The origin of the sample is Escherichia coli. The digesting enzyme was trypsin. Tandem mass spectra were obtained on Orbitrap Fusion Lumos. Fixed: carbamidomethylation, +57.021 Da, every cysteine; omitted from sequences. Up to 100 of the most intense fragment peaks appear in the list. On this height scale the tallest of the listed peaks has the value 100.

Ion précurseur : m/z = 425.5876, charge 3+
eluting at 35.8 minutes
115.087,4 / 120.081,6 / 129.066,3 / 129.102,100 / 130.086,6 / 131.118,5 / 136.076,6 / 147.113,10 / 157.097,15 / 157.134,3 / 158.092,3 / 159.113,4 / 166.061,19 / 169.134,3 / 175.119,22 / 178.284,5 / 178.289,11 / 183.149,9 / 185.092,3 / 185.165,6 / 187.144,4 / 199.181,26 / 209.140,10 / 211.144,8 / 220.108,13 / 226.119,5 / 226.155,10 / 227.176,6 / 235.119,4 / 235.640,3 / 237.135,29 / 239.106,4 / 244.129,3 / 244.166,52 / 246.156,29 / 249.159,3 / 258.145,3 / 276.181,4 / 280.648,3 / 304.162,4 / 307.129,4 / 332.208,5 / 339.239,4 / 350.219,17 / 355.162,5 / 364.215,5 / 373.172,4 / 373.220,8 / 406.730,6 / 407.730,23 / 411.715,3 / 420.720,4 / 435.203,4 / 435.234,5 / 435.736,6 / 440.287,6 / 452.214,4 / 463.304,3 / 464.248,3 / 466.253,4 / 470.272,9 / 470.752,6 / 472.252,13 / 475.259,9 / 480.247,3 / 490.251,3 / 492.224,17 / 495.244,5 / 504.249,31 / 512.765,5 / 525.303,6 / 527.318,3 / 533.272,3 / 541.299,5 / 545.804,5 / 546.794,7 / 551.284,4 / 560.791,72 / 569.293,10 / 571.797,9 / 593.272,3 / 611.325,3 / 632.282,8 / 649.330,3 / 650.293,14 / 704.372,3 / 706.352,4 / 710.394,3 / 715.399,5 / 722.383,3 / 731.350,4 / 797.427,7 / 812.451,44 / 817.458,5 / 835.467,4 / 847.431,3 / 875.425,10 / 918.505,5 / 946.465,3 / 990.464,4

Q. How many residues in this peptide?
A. Residue count: 12.

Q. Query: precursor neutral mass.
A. 1273.741 Da. Working: subtract the proton mass 1.00728 from the m/z, then multiply by 3.

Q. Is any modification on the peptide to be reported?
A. No, nothing to report.

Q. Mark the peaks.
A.
- y1-18, 129.102
- y1-17, 130.086
- y1, 147.113
- a2, 199.181
- y2-18, 226.155
- b2, 227.176
- y2, 244.166
- y8(2+), 406.730
- y4, 440.287
- b4, 463.304
- y9-18(2+), 466.253
- y9(2+), 475.259
- y5, 527.318
- y7, 715.399
- y8, 812.451
- b8-18, 817.458
- b8, 835.467

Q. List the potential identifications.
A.
1. LLVHPSTSPVPK, probability 0.99

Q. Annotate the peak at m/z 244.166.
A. Peak at m/z 244.166, assigned y2: the last 2 residues (PK), charge 1+.

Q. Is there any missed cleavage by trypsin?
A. No.